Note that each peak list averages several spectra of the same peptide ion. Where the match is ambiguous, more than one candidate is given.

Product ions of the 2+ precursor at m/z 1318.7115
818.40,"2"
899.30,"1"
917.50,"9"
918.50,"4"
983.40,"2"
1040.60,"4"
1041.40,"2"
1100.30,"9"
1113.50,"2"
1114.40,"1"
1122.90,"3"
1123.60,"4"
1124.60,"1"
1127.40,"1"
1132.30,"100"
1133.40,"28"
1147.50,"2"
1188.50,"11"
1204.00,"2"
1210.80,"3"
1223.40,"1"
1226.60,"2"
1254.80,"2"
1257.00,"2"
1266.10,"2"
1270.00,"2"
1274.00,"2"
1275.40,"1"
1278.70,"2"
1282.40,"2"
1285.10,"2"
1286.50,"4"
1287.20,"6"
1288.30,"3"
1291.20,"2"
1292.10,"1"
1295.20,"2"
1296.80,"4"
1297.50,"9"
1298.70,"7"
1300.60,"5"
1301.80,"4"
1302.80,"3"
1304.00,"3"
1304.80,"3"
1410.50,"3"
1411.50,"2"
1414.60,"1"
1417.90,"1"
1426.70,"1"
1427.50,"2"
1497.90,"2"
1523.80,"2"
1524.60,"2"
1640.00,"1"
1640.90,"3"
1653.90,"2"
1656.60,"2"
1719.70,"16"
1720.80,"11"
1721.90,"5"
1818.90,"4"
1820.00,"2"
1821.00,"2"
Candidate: FILPPSYVPVILSGLGGQM(+15.99)TFIDR
Confidence in the match: 90%
Molecular formula: C124H194N28O33S; Monoisotopic mass: 2635.4084 Da; Explained intensity: 58%; Cleavages seen: 9 of 23; From protein: UDP-glucuronosyltransferase 2B37 (Ugt2b37, P19488); Protein's organism: Rattus norvegicus; Order not shown by the fragments: F1-I2, P4-Y7, P9-V10, S13-L15, G17-R24
Fragment matches: 818.40 b7, 917.50 b8, 918.50 b8+i, 983.40 y8, 1040.60 y9, 1041.40 y9+i, 1132.30 y21^2, 1188.50 y22^2, 1226.60 b11, 1297.50 y12, 1298.70 y12+i, 1410.50 y13, 1411.50 y13+i, 1523.80 y14, 1719.70 y16, 1720.80 y16+i, 1818.90 y17, 1820.00 y17+i

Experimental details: Sample organism: Rattus norvegicus. Fragmentation = CID. Fragment masses are of low resolution, good to about 0.5 m/z.